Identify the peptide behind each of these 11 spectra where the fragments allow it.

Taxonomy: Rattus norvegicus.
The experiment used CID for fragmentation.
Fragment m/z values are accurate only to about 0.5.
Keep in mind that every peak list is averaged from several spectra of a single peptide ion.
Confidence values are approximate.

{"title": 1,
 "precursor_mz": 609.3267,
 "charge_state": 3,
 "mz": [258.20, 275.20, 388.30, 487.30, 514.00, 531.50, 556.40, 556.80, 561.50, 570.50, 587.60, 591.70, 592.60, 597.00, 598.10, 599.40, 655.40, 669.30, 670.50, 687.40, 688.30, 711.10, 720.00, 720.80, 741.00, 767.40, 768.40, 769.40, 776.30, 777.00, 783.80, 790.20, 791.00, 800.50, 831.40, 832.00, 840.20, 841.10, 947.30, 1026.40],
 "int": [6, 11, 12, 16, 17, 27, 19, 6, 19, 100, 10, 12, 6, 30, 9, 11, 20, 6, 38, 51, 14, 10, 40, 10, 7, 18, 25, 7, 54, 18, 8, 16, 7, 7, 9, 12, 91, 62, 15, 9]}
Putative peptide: E(-18.01)EVTVNRESLVAEIQK
Assignment confidence: 0.90
Other contenders: -
Mods: cyclisation to pyroglutamate on E1
Explained peaks:
- y2-NH3, 258.20
- y2, 275.20
- y3, 388.30
- b9 2+, 514.00
- b10-H2O 2+, 561.50
- b10 2+, 570.50
- b12 2+, 655.40
- y6-H2O, 669.30
- y6, 687.40
- y6 13C, 688.30
- b13-H2O 2+, 711.10
- b13 2+, 720.00
- b14-H2O 2+, 767.40
- b14 2+, 776.30
- y7, 800.50
- b15-H2O 2+, 831.40
- b15 2+, 840.20
- b9, 1026.40

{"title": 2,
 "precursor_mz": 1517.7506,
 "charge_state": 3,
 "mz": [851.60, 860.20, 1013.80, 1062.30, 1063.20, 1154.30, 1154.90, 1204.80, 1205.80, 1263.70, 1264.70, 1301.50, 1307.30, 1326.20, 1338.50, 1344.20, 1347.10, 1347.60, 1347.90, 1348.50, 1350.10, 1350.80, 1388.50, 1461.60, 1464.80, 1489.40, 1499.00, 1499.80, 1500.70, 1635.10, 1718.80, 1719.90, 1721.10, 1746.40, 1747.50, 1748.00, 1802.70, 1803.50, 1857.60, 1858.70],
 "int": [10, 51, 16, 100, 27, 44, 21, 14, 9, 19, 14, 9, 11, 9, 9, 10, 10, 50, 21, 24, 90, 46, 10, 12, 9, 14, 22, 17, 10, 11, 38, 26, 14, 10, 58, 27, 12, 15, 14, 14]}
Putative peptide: ASTEDAGPTVEPEPTSSSDTALTPSPPPLPPSSSPPQGQTVRPGVK
Assignment confidence: 0.60
Other contenders: -
Explained peaks:
- y17 2+, 860.20
- y20 2+, 1013.80
- y21 2+, 1062.30
- y23 2+, 1154.30
- y24 2+, 1204.80
- y12 or b26 2+, 1263.70
- y39 3+, 1307.30
- y27 2+, 1347.60
- y41 3+, 1350.10
- y13, 1350.80
- y42 3+, 1388.50
- y17, 1718.80
- y17 13C, 1719.90
- y35 2+, 1747.50

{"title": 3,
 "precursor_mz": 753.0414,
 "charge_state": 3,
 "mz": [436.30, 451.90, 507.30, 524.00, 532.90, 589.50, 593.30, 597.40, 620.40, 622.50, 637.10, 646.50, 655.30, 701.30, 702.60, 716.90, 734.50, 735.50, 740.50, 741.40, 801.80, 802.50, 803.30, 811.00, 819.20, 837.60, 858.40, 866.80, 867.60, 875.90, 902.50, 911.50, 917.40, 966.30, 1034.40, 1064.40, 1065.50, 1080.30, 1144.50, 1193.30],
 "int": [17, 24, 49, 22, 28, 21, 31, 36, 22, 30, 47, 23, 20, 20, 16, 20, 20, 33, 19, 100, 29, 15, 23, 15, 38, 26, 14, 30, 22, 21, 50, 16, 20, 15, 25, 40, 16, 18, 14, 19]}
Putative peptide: EVQNLATTQSPGEPYLQEPR
Assignment confidence: 0.90
Other contenders: -
Mods: none
Explained peaks:
- y7 2+, 451.90
- y10 2+, 593.30
- y11 2+, 637.10
- b6, 655.30
- y12 2+, 701.30
- y14 2+, 801.80
- y15 2+, 837.60
- y7, 902.50
- y19 2+, 1064.40

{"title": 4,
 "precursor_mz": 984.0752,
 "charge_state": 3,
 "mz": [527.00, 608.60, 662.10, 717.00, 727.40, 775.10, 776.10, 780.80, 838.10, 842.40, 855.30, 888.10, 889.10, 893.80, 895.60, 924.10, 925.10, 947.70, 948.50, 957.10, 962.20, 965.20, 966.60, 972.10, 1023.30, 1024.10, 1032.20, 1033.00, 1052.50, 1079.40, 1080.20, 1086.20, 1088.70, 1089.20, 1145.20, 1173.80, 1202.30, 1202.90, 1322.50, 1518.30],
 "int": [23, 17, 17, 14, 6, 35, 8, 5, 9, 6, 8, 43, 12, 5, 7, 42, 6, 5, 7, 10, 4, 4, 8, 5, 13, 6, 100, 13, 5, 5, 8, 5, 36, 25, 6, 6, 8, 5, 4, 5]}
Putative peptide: C(+39.99)EDC(+57.02)GGLLSEGDNQGC(+57.02)YPLDGHILC(+57.02)K
Assignment confidence: 0.99
Other contenders: -
Mods: cyclised carbamidomethylation on C1, carbamidomethylation on C4, carbamidomethylation on C16 and carbamidomethylation on C25
Explained peaks:
- y9 2+, 527.00
- y10 2+, 608.60
- b6, 662.10
- y12 2+, 717.00
- y6, 727.40
- b7, 775.10
- b7 13C, 776.10
- y13 2+, 780.80
- y14 2+, 838.10
- y7, 842.40
- y23 3+, 855.30
- b8, 888.10
- b8 13C, 889.10
- y15 2+, 895.60
- y16 2+, 924.10
- b9-H2O, 957.10
- y18-H2O 2+ or y18-NH3 2+, 1023.30
- y18 2+, 1032.20
- y9, 1052.50
- y19-H2O 2+, 1079.40
- b10-H2O, 1086.20
- y19 2+, 1088.70
- y20 2+, 1145.20
- y21 2+, 1173.80
- y22 2+, 1202.30
- b24 2+, 1322.50

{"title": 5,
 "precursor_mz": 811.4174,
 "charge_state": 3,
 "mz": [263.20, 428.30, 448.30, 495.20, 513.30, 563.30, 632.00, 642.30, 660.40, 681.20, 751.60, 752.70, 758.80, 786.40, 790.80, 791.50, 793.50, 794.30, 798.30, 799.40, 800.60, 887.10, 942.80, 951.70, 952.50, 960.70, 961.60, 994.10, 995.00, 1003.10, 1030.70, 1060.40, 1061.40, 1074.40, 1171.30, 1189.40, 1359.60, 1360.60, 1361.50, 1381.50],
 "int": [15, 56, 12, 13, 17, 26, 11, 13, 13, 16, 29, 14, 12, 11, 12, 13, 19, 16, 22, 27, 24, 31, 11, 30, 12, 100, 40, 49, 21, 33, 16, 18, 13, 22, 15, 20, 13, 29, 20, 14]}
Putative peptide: AIQTVFGVDPDM(+15.99)IQDGSTIPIAK
Assignment confidence: 0.90
Other contenders: -
Mods: oxidation on M12
Explained peaks:
- y4, 428.30
- b5-H2O, 495.20
- b5, 513.30
- y6 or b6-H2O, 642.30
- b6, 660.40
- y14 2+, 751.60
- y8, 786.40
- b8-NH3, 799.40
- y17 2+, 887.10
- y18-H2O 2+, 951.70
- y18 2+, 960.70
- b19-H2O 2+, 994.10
- b19 2+, 1003.10
- y20 2+, 1060.40

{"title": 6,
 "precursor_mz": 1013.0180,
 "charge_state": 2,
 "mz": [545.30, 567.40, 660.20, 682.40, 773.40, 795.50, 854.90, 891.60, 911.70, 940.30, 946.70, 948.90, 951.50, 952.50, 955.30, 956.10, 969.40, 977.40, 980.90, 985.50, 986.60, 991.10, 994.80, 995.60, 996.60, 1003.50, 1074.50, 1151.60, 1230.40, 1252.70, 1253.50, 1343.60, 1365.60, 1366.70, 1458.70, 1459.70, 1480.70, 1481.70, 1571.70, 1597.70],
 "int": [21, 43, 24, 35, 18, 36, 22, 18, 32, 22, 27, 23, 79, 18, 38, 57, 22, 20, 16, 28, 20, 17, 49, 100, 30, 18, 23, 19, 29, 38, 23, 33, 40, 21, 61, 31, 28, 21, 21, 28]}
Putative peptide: DKWDDLTEAGVIDIHLGK
Assignment confidence: 0.99
Other contenders: -
Mods: none
Explained peaks:
- b4, 545.30
- y5, 567.40
- b5, 660.20
- y6, 682.40
- b6, 773.40
- y7, 795.50
- b15 2+, 854.90
- y16 2+, 891.60
- b16 2+, 911.70
- y17-H2O 2+, 946.70
- y9, 951.50
- y9 13C, 952.50
- y17 2+, 955.30
- b8-H2O, 985.50
- b8-H2O 13C, 986.60
- b8, 1003.50
- b9, 1074.50
- y11, 1151.60
- b11, 1230.40
- y12, 1252.70
- y12 13C, 1253.50
- b12, 1343.60
- y13, 1365.60
- y13 13C, 1366.70
- b13, 1458.70
- b13 13C, 1459.70
- y14, 1480.70
- y14 13C, 1481.70
- b14, 1571.70

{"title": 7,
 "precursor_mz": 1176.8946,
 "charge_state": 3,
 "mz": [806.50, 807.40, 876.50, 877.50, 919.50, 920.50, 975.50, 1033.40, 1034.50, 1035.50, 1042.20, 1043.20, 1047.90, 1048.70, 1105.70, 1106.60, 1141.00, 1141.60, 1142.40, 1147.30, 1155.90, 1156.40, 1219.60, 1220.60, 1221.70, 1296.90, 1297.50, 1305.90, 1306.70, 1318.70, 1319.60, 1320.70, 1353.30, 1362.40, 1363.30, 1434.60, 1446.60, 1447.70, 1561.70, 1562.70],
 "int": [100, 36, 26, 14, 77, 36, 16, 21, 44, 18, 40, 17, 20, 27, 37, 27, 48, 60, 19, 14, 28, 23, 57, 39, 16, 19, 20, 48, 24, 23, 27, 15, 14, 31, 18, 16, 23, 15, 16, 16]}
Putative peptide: EFWEKEVEEIDKYLEDQVNADLPYEIER
Assignment confidence: 0.90
Other contenders: -
Mods: none
Explained peaks:
- y6, 806.50
- y6 13C, 807.40
- y7, 919.50
- y7 13C, 920.50
- y8, 1034.50
- y8 13C, 1035.50
- b16 2+, 1042.20
- y17 2+, 1047.90
- y18 2+ or y9, 1105.70
- b18 2+, 1155.90
- y10, 1219.60
- y10 13C, 1220.60
- b21 2+, 1305.90
- y11, 1318.70
- b10, 1319.60
- b10 13C, 1320.70
- b22-H2O 2+, 1353.30
- b22 2+, 1362.40
- b11, 1434.60
- y12, 1446.60
- y12 13C, 1447.70
- y13, 1561.70

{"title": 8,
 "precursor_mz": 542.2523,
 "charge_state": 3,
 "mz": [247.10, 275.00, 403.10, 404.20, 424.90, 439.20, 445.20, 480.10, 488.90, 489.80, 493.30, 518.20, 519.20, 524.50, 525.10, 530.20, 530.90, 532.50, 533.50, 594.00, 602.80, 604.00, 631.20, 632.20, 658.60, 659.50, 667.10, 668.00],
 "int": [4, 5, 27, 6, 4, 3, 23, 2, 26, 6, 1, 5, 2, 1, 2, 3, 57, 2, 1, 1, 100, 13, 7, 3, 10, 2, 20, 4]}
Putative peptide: EYQDIQEM(+15.99)IFHR
Assignment confidence: 0.90
Other contenders: -
Mods: oxidation on M8
Explained peaks:
- b3-H2O, 403.10
- y6 2+, 424.90
- y7 2+, 488.90
- y9 2+, 602.80
- b5-H2O, 631.20
- y10 2+, 667.10

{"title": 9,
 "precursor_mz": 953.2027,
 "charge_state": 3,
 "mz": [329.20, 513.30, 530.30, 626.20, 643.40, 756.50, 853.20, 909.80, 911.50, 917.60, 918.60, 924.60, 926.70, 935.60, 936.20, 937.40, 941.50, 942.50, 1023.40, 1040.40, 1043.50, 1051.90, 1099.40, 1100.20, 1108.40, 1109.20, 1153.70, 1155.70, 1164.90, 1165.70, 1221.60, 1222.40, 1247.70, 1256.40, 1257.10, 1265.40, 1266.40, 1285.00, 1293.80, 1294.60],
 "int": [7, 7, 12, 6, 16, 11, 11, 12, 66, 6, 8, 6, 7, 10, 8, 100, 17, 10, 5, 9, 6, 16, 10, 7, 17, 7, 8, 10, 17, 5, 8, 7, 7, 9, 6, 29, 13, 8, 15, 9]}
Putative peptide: FEIIHLLTGENPLQVLVNAIINSGPR
Assignment confidence: 0.90
Other contenders: -
Mods: none
Explained peaks:
- y3, 329.20
- y5, 530.30
- y6, 643.40
- y7, 756.50
- y16 2+ or b15 2+, 853.20
- b16 2+, 909.80
- y17 2+, 917.60
- y9-NH3, 924.60
- y18-H2O 2+ or y18-NH3 2+, 937.40
- y9, 941.50
- y9 13C, 942.50
- b19 2+, 1051.90
- b20-H2O 2+, 1099.40
- b20 2+, 1108.40
- b21-H2O 2+, 1155.70
- b21 2+, 1164.90
- b22 2+, 1221.60
- b23-H2O 2+, 1256.40
- b23 2+, 1265.40
- b24 2+, 1293.80

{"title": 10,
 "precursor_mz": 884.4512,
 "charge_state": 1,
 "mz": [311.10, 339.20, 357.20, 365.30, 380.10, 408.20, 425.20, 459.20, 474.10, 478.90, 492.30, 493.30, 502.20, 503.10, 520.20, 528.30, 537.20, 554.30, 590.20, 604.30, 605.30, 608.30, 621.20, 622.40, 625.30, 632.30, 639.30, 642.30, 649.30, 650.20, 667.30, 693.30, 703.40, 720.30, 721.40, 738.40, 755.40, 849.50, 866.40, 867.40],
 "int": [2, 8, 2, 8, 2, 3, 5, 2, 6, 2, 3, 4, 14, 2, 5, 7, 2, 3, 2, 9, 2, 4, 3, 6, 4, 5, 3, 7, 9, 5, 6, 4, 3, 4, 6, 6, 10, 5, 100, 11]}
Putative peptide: ELNYFAK
Assignment confidence: 0.99
Other contenders: -
Mods: none
Explained peaks:
- b4-H2O, 502.20
- b4-H2O 13C, 503.10
- b5-H2O, 649.30
- b5-H2O 13C, 650.20
- b6-H2O, 720.30
- y6, 755.40
- precursor-H2O, 866.40

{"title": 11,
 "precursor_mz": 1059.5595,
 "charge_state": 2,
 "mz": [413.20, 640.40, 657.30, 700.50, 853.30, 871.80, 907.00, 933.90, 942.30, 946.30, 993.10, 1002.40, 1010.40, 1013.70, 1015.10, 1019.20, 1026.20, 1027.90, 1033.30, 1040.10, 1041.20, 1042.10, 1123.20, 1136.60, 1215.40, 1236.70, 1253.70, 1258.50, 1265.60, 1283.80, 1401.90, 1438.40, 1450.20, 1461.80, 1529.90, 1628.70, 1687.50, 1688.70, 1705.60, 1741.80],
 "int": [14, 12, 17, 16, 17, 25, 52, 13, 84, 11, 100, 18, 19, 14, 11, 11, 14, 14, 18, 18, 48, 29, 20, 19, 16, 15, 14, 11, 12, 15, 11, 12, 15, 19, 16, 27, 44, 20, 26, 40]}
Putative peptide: AQNVPFPVSTLVEFVIAATD
Assignment confidence: 0.90
Other contenders: -
Mods: none
Explained peaks:
- b4, 413.20
- b6, 657.30
- b8, 853.30
- y9-H2O, 946.30
- b10, 1041.20
- b10 13C, 1042.10
- b11-H2O, 1136.60
- b12, 1253.70
- y12, 1265.60
- y14, 1461.80
- b14, 1529.90
- b15, 1628.70
- y16, 1705.60
- b16, 1741.80